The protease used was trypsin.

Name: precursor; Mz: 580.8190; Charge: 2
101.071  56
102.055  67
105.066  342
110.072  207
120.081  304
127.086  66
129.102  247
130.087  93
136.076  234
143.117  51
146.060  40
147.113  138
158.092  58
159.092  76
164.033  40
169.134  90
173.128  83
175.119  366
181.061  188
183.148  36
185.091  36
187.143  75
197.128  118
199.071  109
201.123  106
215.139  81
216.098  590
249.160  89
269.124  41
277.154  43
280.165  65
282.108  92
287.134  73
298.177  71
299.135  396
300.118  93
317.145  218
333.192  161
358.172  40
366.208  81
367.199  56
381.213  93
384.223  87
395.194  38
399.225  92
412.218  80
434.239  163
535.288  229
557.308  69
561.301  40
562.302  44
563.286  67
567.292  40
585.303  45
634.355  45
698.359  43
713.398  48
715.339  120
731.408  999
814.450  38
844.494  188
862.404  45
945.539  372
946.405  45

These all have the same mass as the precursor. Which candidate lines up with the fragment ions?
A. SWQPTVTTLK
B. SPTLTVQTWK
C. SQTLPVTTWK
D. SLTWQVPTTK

Option C, SQTLPVTTWK.

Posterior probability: 99%
Ions assigned:
147.11 → y_1+
333.19 → y_2+
434.24 → y_3+
535.29 → y_4+
634.36 → y_5+
731.41 → y_6+
366.21 → y_6++
844.49 → y_7+
945.54 → y_8+
216.10 → b_2+
317.15 → b_3+
129.10 → y_1-H2O+
130.09 → y_1-NH3+
713.40 → y_6-H2O+
199.07 → b_2-NH3+
299.14 → b_3-H2O+
300.12 → b_3-NH3+
412.22 → b_4-H2O+
169.13 → int PV-CO
173.13 → int VT-CO
187.14 → int TL-CO
197.13 → int PV
201.12 → int VT
215.14 → int TL
280.17 → int PVT-H2O
298.18 → int PVT
399.23 → int PVTT
585.30 → int PVTTW
101.07 → Imm-Q
159.09 → Imm-W